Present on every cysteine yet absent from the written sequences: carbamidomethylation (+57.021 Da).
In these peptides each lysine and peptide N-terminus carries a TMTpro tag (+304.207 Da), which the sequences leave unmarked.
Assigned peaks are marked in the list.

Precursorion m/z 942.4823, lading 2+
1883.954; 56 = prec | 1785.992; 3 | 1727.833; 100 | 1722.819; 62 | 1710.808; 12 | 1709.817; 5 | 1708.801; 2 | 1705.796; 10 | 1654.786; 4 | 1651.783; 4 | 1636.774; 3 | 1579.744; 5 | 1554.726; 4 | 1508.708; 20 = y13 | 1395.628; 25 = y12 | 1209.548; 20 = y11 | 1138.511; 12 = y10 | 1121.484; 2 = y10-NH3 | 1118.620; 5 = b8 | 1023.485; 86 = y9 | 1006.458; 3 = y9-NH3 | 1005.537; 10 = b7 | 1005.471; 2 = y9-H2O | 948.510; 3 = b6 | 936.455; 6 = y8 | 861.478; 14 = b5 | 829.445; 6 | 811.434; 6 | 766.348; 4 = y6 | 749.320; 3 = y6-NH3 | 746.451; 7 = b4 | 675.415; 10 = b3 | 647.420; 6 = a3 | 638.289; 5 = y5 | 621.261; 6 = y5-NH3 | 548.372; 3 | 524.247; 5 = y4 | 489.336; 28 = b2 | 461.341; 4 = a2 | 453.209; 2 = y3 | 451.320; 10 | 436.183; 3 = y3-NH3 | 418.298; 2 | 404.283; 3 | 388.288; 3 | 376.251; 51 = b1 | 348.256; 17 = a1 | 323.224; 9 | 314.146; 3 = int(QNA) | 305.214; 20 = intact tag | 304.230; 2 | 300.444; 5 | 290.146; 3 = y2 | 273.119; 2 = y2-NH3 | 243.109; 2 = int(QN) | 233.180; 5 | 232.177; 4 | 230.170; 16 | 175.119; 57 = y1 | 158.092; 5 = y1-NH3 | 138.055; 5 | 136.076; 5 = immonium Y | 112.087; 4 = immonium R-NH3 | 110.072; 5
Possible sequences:
1. ALWADSGIQNAYDR (prob. 99%)
Formula: C77[13C]7H127N21[15N]2O26; Calculated mass: 1882.9498 Da; Precursor error: +0.1 ppm; Share of listed intensity explained: 64%; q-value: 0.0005; Source protein: Guanine nucleotide-binding protein subunit alpha-13 (GNA13, Q14344); Position in protein: 151-164; Stretches of unproven order: none

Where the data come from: The biological material was derived from Homo sapiens. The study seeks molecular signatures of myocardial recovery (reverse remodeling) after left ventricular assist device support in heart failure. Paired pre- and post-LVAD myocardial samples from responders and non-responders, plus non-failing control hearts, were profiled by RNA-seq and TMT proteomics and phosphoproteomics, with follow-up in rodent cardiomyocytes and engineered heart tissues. Enzymatic digestion was performed using trypsin. Instrument for these spectra: Q Exactive HF-X. The software merged each recognised isotope cluster into one peak at charge 1.